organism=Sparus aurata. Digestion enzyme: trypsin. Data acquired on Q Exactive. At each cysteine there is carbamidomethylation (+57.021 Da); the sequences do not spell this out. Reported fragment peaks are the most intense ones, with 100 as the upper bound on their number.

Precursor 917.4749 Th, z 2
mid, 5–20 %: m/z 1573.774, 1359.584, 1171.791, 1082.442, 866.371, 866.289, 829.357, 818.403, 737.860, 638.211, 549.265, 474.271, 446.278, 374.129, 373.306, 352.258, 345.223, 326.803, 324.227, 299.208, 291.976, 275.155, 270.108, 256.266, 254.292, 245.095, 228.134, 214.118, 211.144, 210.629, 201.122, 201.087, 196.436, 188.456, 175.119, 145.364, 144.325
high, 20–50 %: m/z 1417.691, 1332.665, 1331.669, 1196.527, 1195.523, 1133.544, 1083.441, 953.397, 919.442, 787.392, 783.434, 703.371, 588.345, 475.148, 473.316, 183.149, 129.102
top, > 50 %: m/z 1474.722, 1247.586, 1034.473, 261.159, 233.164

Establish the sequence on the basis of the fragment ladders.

The precursor ion (m/z 917.4749, charge 2+) has a neutral mass of 1832.935 Da.

y fragments, read from the C-terminus, starting with one water and one proton (19.018):
y? 473.316: +454.298 = a gap of unknown composition
y? 588.345: +115.029 = D
y? 703.371: +115.026 = D
y? 818.403: +115.032 = D
y? 919.442: +101.039 = T
y? 1034.473: +115.031 = D
y? 1133.544: +99.071 = V
y? 1247.586: +114.042 = N
y? 1417.691: +170.105 = a gap that could be A + V, or G + L/I
y? 1474.722: +57.031 = G
y? 1573.774: +99.052 = V
What is left from the last y ion to MH+: 260.17 = a gap that could be F + L/I

b ions: N-terminus first, starting mass one proton (1.007):
b2 261.159: +260.152 = a gap that could be F + L/I
b? 474.271: +213.112 = a gap that could be G + R, or N + V

From b 474.271, y 1417.691 and the neutral mass: 57.01 = G
From b 474.271, y 1247.586 and the neutral mass: 113.09 = L/I

Result: {260.152}VGGLNVDTDDD{454.298}, incomplete where a mass is shown. Read L as L or I.

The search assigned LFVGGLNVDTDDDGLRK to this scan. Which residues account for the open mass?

The gap of 260.152 is LF, calculated 260.152.
The gap of 454.298 is GLRK, calculated 454.302.
Whole peptide: calculated 1832.927 Da, measured 1832.935.

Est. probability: 99%
Assignments: 261.159: b2, 233.164: a2, 1034.473: y9, 1247.586: y11, 1474.722: y14, 473.316: y4, 1133.544: y10, 919.442: y8, 588.345: y5, 703.371: y6, 783.434: b8-NH3, 787.392: y15^2, 1417.691: y13, 129.102: y1-H2O, 228.134: LN internal, 737.860: y14^2, 1573.774: y15, 214.118: NV internal, 446.278: a5, 818.403: y7, 474.271: b5